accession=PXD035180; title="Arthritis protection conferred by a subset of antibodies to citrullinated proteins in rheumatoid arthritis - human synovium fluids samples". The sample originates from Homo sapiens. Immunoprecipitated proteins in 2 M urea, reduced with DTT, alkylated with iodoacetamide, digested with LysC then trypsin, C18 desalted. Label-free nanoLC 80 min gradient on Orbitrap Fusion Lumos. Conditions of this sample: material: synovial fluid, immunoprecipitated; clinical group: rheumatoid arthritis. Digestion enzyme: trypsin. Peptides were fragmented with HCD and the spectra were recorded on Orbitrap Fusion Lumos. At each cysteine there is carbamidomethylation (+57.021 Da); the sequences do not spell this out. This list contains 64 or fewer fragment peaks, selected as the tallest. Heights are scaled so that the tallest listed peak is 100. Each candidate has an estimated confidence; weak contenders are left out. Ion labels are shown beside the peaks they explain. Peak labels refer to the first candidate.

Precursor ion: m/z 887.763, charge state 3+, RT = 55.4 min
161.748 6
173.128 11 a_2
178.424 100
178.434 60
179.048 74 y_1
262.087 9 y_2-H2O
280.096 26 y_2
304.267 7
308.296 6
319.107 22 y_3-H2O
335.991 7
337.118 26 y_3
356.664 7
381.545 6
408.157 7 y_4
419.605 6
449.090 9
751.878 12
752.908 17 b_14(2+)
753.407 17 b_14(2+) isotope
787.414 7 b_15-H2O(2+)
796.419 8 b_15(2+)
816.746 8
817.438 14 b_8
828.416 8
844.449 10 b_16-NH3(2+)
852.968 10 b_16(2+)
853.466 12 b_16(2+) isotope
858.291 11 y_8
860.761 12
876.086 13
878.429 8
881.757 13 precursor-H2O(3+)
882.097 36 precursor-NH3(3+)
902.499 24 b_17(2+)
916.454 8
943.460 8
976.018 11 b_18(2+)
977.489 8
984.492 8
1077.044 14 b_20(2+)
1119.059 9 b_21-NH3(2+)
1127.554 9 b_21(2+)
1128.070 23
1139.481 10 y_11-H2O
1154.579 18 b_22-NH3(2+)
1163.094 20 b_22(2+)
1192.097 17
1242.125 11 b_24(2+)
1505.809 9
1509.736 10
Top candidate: TVDKSTGKPTLYNVSLVM[+15.9949]SDTAGTC
Probability: 90%
Matched intensity: 56% | From protein: Immunoglobulin mu heavy chain (P0DOX6) | Cleavage: one end was not made by the enzyme | Stretches of unproven order: T1-K8, P9-V14, S19-D20